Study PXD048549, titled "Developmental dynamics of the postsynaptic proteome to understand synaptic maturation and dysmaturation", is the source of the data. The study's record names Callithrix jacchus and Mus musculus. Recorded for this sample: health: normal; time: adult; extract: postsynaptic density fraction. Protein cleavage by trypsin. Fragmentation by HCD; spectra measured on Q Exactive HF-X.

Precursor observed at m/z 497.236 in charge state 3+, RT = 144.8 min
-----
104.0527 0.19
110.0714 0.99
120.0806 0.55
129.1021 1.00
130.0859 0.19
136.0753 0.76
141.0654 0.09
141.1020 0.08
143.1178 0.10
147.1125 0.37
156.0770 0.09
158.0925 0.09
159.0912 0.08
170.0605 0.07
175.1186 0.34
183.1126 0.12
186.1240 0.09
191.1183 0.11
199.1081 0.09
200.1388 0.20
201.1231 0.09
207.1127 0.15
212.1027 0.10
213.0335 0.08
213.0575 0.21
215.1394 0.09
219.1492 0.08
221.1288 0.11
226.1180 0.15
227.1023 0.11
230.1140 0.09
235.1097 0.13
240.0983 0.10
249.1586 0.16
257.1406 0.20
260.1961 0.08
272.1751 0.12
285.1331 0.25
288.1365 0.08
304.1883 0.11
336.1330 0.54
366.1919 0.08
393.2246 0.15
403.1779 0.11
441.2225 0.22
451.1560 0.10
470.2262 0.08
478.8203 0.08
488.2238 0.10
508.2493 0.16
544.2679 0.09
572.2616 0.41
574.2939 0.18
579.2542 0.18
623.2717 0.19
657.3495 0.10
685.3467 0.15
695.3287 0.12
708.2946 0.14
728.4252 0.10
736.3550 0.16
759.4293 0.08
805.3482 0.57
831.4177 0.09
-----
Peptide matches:
* HFVGMLPEKDC[Carboxymethyl]R - 0.99
Monoisotopic mass: 1488.6854 Da
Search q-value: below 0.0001
Observed mass: 1488.686 Da
Fragment matches: 175.1186 -> y1, 336.1330 -> y2, 451.1560 -> y3, 579.2542 -> y4, 708.2946 -> y5, 805.3482 -> y6, 403.1779 -> y6^2+, 285.1331 -> b2, 441.2225 -> b4, 572.2616 -> b5, 685.3467 -> b6, 158.0925 -> y1-NH3, 366.1919 -> b3-H2O, 257.1406 -> a2, 544.2679 -> a5, 657.3495 -> a6, 199.1081 -> internal-PE-CO, 227.1023 -> internal-PE, 288.1365 -> internal-VGM, 470.2262 -> internal-PEKD, 104.0527 -> imm M, 110.0714 -> imm H, 120.0806 -> imm F